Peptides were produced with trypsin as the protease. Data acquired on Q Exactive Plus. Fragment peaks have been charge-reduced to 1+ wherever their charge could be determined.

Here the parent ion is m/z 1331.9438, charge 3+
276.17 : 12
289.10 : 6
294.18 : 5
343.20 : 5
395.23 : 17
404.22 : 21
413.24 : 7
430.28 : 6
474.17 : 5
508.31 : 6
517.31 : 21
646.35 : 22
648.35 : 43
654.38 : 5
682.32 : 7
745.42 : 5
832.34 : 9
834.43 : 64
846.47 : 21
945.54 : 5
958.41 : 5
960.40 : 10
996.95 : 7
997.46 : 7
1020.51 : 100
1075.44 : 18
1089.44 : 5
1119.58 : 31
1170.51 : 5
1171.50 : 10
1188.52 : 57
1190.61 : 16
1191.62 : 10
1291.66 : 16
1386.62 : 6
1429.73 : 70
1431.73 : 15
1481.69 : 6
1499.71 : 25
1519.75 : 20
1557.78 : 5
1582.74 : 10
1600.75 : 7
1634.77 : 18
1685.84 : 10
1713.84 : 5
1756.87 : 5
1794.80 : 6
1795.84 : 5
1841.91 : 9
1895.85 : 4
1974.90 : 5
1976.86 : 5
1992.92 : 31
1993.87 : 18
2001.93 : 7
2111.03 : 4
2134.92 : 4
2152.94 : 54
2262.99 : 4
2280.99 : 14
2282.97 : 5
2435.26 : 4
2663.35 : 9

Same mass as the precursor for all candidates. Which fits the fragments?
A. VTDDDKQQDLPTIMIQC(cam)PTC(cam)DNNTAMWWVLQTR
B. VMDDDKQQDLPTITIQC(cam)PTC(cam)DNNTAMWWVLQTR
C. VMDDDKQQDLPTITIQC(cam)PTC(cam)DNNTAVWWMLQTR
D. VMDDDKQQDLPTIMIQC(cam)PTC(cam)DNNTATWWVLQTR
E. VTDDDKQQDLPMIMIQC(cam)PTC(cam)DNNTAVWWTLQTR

The answer is VMDDDKQQDLPTITIQC(cam)PTC(cam)DNNTAVWWMLQTR, option C.

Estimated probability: 99%
Fragment matches:
276.17,y2
289.10,int. QC(cam)
343.20,int. TIQ
404.22,y3
413.24,int. PTIT
474.17,int. PTC(cam)D
517.31,y4
648.35,y5
654.38,int. PTITIQ
832.34,b7
834.43,y6
960.40,b8
996.95,y16^2+
1020.51,y7
1075.44,b9
1119.58,y8
1170.51,b10-H2O
1171.50,b10-NH3
1188.52,b10
1190.61,y9
1291.66,y10
1386.62,b12
1481.69,b13-H2O
1499.71,b13
1519.75,y12
1582.74,b14-H2O
1600.75,b14
1634.77,y13
1685.84,a15
1713.84,b15
1794.80,y14
1841.91,b16
1895.85,y15
1974.90,y16-H2O
1992.92,y16
2001.93,b17
2134.92,y17-H2O
2152.94,y17
2262.99,y18-H2O
2280.99,y18